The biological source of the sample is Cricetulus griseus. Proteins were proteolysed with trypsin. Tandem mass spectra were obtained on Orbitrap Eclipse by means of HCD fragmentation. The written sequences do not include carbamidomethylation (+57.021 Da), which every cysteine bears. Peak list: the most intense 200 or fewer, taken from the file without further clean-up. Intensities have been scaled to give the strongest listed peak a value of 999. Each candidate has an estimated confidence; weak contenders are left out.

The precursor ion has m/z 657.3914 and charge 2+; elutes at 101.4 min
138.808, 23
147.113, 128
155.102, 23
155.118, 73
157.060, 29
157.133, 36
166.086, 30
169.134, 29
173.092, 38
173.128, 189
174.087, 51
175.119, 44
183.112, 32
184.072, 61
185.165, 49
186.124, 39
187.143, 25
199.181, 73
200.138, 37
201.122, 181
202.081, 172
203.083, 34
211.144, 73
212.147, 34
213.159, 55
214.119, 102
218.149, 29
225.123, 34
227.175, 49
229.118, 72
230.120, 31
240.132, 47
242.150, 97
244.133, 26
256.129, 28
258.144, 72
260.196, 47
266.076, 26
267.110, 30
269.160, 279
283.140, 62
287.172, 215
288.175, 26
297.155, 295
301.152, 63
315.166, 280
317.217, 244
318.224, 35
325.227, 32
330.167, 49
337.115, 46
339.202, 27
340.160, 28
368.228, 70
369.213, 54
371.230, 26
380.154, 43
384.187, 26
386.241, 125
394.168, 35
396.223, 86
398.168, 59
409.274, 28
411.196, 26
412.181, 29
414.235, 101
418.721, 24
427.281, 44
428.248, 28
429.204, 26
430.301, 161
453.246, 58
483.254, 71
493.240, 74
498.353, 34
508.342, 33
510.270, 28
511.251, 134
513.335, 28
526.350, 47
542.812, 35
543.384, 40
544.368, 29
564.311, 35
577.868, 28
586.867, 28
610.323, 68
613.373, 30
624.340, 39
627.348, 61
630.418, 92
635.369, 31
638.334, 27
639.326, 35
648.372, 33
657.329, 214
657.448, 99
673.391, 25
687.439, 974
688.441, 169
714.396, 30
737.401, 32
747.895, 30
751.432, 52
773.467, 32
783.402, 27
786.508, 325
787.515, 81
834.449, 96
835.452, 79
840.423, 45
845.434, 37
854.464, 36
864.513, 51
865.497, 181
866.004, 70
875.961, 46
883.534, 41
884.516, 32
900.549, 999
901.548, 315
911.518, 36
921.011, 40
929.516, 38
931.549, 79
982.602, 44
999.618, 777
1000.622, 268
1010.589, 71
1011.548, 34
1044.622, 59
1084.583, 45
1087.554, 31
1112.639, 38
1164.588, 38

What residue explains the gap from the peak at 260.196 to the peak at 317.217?
The observed gap, 57.021, agrees with the residue mass of glycine (G), 57.021.

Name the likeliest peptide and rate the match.
GGSIVNVGSIIGLK (firm)

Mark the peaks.
147.113: y1
260.196: y2
317.217: y3
430.301: y4
543.384: y5
630.418: y6
687.439: y7
786.508: y8
900.549: y9
999.618: y10
202.081: b3
315.166: b4
414.235: b5
627.348: b7
184.072: b3-H2O
297.155: b4-H2O
396.223: b5-H2O
510.270: b6-H2O
511.251: b6-NH3
610.323: b7-NH3
174.087: a3
287.172: a4
386.241: a5
173.128: int. SI-CO
183.112: int. SI-H2O
185.165: int. IV-CO
186.124: int. VN-CO
199.181: int. II-CO
201.122: int. SI
213.159: int. IV
214.119: int. VN
227.175: int. II
240.132: int. GSI-H2O
258.144: int. GSI
371.230: int. GSII
203.083: b3 isotope
288.175: a4 isotope
318.224: y3 isotope
688.441: y7 isotope
787.515: y8 isotope
901.548: y9 isotope
1000.622: y10 isotope

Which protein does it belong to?
3-oxoacyl-[acyl-carrier-protein] reductase (Cbr4, G3H3B9), residues 126 to 139.